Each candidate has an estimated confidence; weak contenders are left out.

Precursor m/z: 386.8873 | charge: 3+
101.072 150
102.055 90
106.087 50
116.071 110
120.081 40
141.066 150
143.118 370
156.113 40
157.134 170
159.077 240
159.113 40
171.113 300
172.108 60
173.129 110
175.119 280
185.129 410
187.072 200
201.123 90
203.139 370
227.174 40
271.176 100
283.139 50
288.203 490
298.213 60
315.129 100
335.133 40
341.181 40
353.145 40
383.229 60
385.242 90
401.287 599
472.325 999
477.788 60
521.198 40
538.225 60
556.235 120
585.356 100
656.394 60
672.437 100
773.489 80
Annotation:
175.119: y1
288.203: y2
401.287: y3
472.325: y4
672.437: y6
773.489: y7
187.072: b2
315.129: b3
271.176: y2-NH3
477.788: y9-H2O(2+)
556.235: b6-H2O
159.077: a2
157.134: int(LA-CO)
173.129: int(SL-CO)
185.129: int(LA)
201.123: int(SL)
227.174: int(IL)
298.213: int(LAI)
385.242: int(SLAI)
101.072: immonium Q
102.055: immonium E
Sequence: GEQATSLAILR (high)
Modifications: none; Calculated monoisotopic mass: 1157.6404 Da; Bond coverage: 8 of 10; Source protein: Potassium voltage-gated channel subfamily A member 1 (Kcna1, P16388); Protein's organism: Mus musculus; Precursor neutral mass: 1157.640 Da

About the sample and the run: Organism of origin: Mus musculus. Protease: trypsin. Instrument = Q Exactive.